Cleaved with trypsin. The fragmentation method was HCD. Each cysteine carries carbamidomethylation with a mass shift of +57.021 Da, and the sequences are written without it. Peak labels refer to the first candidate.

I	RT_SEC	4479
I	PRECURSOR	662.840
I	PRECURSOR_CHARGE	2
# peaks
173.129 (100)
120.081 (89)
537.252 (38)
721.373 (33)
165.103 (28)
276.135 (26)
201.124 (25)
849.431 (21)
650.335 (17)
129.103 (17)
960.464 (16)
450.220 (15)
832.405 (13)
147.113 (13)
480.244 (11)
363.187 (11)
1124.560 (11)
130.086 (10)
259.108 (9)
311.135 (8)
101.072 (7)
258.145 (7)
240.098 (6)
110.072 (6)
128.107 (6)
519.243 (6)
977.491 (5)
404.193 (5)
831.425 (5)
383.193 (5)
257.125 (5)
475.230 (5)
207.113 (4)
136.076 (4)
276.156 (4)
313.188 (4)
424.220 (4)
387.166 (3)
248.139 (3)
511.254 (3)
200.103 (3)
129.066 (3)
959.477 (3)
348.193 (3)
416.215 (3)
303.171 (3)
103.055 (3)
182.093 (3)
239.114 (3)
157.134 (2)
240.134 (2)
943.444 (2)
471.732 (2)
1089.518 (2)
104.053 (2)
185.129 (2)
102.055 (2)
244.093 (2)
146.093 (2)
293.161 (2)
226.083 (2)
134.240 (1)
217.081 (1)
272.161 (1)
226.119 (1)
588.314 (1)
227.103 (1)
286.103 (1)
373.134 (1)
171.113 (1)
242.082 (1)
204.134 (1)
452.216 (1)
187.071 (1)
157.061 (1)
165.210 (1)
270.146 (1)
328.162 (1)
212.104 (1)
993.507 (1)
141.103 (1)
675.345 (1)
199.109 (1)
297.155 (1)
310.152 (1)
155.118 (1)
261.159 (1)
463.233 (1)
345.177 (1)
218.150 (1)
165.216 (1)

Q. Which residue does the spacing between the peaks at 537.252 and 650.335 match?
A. The gap comes to 113.083. The residue that fits is leucine or isoleucine (L/I), residue mass 113.084.

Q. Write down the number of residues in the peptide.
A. Residue count: 12.

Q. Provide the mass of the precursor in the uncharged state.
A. It is 1323.665 Da, since (m/z − 1.00728) × 2 gives that value.

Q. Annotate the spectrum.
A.
147.113 → y1
276.156 → y2
363.187 → y3
450.220 → y4
537.252 → y5
650.335 → y6
721.373 → y7
849.431 → y8
977.491 → y9
1124.560 → y10
201.124 → b2
348.193 → b3
675.345 → b6
129.103 → y1-H2O
130.086 → y1-NH3
258.145 → y2-H2O
345.177 → y3-H2O
519.243 → y5-H2O
831.425 → y8-H2O
832.405 → y8-NH3
416.215 → y8-H2O^2
959.477 → y9-H2O
960.464 → y9-NH3
480.244 → y9-H2O^2
173.129 → a2
157.134 → AI-CO internal
185.129 → AI internal
200.103 → QA internal
217.081 → SE internal
248.139 → FQ-CO internal
257.125 → QQ internal
261.159 → IF internal
272.161 → AIS internal
276.135 → FQ internal
313.188 → QAI internal
328.162 → QQA internal
404.193 → FQQ internal
475.230 → FQQA internal
101.072 → immonium Q
102.055 → immonium E
120.081 → immonium F

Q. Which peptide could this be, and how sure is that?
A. SIFQQAISSSEK
Confidence: confident, 99%

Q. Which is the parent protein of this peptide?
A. Cystic fibrosis transmembrane conductance regulator (Cftr, P26361), residues 1431 to 1442.